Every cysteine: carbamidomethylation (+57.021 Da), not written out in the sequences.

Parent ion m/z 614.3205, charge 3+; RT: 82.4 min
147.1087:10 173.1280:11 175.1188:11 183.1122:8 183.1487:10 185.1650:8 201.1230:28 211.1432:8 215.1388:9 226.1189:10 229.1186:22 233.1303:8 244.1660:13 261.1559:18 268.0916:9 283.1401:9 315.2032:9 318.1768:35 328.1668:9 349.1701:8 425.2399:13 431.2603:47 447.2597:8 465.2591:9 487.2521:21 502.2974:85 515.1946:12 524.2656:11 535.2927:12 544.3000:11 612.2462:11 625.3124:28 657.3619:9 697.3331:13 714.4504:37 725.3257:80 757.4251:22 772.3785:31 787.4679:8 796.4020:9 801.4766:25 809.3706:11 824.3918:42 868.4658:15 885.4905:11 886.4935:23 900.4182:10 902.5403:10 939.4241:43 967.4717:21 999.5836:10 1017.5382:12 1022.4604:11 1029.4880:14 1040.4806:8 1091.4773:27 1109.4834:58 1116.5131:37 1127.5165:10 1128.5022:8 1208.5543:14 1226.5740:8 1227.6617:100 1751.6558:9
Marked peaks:
261.1559,y2
318.1768,y3
431.2603,y4
502.2974,y5
714.4504,y7
801.4766,y8
902.5403,y9
1017.5382,y10
515.1946,b4
612.2462,b5
725.3257,b6
824.3918,b7
939.4241,b8
1040.4806,b9
1127.5165,b10
1226.5740,b11
885.4905,y9-NH3
1022.4604,b9-H2O
1109.4834,b10-H2O
1208.5543,b11-H2O
697.3331,b13-NH3^2
796.4020,a7
183.1487,int(PI-CO)
211.1432,int(PI)
425.2399,int(PIVD)
Best candidate: [Gln->pyro-Glu]-QCDKPIVDTSVIALGNK - very strong, 99%
Modified residues: cyclisation to pyroglutamate on the N-terminus | Calculated monoisotopic mass: 1839.9400 Da | Error: -0.2 ppm | Intensity explained: 50% | Precursor neutral mass: 1839.940 Da | Residues the ladder does not order: Q1-K4, N16-K17

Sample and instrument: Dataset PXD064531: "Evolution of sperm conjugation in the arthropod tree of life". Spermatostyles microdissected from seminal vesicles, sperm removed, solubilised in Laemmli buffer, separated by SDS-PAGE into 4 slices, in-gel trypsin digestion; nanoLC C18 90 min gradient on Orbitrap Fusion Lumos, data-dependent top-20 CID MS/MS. Sample details: organism: Cuerna striata; material: spermatostyles (pooled from several males); extract: SDS-PAGE gel slice, in-gel tryptic digest; fraction: gel slice 3. Proteins were subjected to digestion with trypsin. MS instrument: Orbitrap Fusion Lumos.